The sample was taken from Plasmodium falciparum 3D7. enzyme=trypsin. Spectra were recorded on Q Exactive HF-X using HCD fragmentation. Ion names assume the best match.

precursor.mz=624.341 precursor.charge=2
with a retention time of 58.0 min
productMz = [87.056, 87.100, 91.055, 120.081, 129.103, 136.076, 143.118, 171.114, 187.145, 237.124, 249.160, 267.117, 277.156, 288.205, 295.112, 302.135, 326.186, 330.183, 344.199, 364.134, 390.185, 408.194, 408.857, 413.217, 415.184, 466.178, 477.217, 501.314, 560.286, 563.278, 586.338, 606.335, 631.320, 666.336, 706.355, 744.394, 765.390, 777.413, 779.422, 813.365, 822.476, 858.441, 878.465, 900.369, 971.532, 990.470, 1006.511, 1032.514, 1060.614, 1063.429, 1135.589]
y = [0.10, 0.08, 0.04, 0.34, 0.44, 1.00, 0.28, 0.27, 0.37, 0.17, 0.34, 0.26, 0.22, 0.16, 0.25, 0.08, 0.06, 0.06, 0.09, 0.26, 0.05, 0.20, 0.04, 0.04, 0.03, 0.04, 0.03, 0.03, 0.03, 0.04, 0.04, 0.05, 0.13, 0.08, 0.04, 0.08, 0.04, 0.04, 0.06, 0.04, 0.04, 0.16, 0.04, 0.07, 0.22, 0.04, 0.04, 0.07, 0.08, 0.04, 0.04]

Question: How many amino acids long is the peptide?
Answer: Its length is 10 residues.

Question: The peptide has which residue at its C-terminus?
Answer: R = arginine.

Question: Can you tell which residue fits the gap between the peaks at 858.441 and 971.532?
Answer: With a residue mass of 113.084, leucine or isoleucine (L/I) matches the gap of 113.091.

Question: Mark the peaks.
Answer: imm(N) at 87.056, imm(Y) at 136.076, a2 at 249.160, b2 at 277.156, y2 at 288.205, y5 at 631.320, y7 at 858.441, y8 at 971.532

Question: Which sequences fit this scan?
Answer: LYLNINNDIR, 99%

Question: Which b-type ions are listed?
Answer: b2.